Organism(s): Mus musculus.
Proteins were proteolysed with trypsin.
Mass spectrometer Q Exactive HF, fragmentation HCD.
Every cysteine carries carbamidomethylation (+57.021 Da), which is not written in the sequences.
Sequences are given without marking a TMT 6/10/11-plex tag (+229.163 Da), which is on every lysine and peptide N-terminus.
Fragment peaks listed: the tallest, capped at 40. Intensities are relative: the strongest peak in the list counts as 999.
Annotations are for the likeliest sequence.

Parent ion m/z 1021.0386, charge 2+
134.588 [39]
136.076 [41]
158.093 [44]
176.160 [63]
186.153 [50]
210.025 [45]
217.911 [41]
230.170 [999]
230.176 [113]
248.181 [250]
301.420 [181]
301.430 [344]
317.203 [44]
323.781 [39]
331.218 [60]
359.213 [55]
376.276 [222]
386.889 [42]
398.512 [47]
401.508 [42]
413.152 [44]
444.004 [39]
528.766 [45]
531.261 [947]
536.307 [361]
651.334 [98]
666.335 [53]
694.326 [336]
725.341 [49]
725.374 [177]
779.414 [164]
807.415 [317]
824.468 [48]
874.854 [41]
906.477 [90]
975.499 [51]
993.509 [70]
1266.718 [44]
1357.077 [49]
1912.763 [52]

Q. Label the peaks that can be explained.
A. y1 +K = 376.28 | y2 +C = 536.31 | y3 +D = 651.33 | b1 +E = 359.21 | b3 +GD = 531.26 | b4 +Y = 694.33 | b5 +I = 807.42 | b6 +V = 906.48 | b7 +S = 993.51 | b7-H2O = 975.50 | a1 = 331.22 | a4 = 666.34 | a5 = 779.41 | imm(Y) = 136.08 | cleaved tag = 230.17

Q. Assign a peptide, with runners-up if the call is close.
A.
  EGDYIVSIQGVDCK 99%